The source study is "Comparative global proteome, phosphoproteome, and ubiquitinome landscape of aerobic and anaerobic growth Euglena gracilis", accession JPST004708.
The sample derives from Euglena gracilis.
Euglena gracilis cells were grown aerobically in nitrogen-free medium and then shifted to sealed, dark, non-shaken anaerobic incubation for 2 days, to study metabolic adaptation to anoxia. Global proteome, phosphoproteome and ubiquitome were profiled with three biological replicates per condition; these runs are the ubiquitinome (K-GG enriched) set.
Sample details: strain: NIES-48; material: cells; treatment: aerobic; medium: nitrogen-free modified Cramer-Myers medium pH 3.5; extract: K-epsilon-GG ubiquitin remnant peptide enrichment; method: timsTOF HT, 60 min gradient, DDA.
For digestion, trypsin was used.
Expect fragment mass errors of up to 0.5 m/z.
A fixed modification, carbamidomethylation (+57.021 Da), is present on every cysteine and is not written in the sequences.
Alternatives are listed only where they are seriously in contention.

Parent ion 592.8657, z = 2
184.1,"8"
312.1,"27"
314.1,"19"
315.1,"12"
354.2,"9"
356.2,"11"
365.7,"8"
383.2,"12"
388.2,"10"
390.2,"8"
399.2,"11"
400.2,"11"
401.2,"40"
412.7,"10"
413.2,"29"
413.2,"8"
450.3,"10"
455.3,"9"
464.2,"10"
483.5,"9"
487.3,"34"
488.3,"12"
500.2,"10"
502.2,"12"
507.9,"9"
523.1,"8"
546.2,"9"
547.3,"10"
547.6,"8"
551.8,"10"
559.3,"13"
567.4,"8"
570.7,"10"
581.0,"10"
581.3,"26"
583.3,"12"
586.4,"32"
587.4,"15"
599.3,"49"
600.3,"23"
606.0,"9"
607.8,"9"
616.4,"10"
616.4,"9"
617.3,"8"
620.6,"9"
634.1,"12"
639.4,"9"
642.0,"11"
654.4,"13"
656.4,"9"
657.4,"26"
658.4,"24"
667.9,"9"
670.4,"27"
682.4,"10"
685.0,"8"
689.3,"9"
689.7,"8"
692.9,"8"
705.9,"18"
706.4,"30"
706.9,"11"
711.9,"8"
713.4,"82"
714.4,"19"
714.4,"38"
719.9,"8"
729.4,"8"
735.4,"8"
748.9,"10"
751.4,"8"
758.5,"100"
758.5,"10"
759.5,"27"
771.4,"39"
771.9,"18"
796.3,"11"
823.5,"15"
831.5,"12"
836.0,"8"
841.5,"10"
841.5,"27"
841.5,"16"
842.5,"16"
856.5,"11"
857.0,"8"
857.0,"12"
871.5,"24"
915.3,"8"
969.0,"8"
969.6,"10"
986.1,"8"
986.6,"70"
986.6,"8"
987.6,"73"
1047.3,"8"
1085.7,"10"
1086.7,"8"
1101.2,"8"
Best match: VVDLTAVVAGKL, 90%
Mods: none; Theoretical neutral mass: 1183.7176 Da; Precursor error: -0.7 ppm; Matched intensity: 30%; Cleavages seen: 8 of 11; Stretches of unproven order: A9-L12
Identified fragments:
| m/z | ion |
|---|---|
| 314.1 | b(3) |
| 388.2 | y(4) |
| 399.2 | a(4) |
| 487.3 | y(5) |
| 488.3 | y(5) isotope |
| 500.2 | a(5) |
| 581.3 | b(6)-H2O |
| 586.4 | y(6) |
| 587.4 | y(6) isotope |
| 599.3 | b(6) |
| 600.3 | b(6) isotope |
| 657.4 | y(7) |
| 758.5 | y(8) |
| 871.5 | y(9) |
| 969.6 | y(10)-NH3 |
| 986.6 | y(10) |
| 1085.7 | y(11) |
| 1086.7 | y(11) isotope |